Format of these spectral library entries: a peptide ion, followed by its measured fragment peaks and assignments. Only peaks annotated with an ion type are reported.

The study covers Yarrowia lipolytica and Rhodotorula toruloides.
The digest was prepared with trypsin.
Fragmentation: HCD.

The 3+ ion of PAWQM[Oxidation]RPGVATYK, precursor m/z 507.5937
129.101 27 y1-18
130.085 15 y1-17
136.075 26 Imm-Y
141.101 37 a2
147.112 26 y1
159.091 15 Imm-W
169.096 27 b2
486.261 79 precursor-64^3
501.587 14 precursor-18^3
551.805 17 y10-64^2
555.780 11 b10^2
583.802 18 y10^2
597.299 14 b11-18^2
606.302 14 b11^2
644.843 66 y11-64^2
676.842 100 y11^2
680.362 60 y12-64^2
712.360 99 y12^2
735.403 11 y7
Confidence: 95%

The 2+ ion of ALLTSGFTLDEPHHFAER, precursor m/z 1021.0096
157.133 14 a2
175.118 21 y1
185.127 21 b2
215.138 11 internal-LT
298.213 9 b3
375.197 27 y3
381.250 10 b4-18
399.259 9 b4
522.266 38 y4
543.315 8 b6
659.328 35 y5
690.389 9 b7
749.852 15 y12^2
778.369 14 y13^2
796.385 11 y6
821.885 18 y14^2
863.398 10 y15-18^2
872.405 53 y15^2
893.438 100 y7
919.943 8 y16-18^2
928.949 42 y16^2
1012.001 53 precursor-18^2
1137.506 50 y9
1148.582 10 b11
1250.599 32 y10
1351.638 57 y11
1382.673 13 b13
1498.718 16 y12
1519.760 12 b14
1555.727 37 y13
1642.766 37 y14
1743.807 20 y15
Confidence: 99%

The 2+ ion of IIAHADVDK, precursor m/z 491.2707
110.071 11 Imm-H
129.102 14 y1-18
130.086 10 y1-17
147.113 16 y1
199.181 70 a2
209.103 11 internal-AH
227.176 31 b2
262.141 7 y2
342.670 23 y6^2
361.210 12 y3
378.191 38 y7^2
395.170 7 internal-AHAD
434.732 32 y8^2
476.238 7 y4
547.276 23 y5
621.340 10 b6
684.335 24 y6
737.362 5 y7-18
755.372 100 y7
835.438 10 b8
868.456 18 y8
Confidence: 99%

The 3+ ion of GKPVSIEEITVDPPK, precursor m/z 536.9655
129.102 22 y1-18
147.112 4 y1
169.133 6 internal-PV-28
173.128 12 internal-SI-28
186.123 16 b2
197.128 7 internal-PV
201.123 6 internal-SI
215.138 4 internal-IT
244.165 9 y2
259.092 3 internal-EE
284.159 5 internal-PVS
316.150 5 internal-TVD
323.208 4 y3-18
341.218 100 y3
397.244 4 internal-PVSI
456.245 13 y4
469.274 6 b5
526.286 7 internal-PVSIE
555.313 17 y5
582.359 7 b6
655.331 8 internal-PVSIEE
656.360 62 y6
711.402 8 b7
712.388 4 y13^2
769.443 16 y7
822.433 5 b8-18
840.445 37 b8
898.486 11 y8
953.527 8 b9
1027.525 6 y9
1036.564 4 b10-18
Confidence: 99%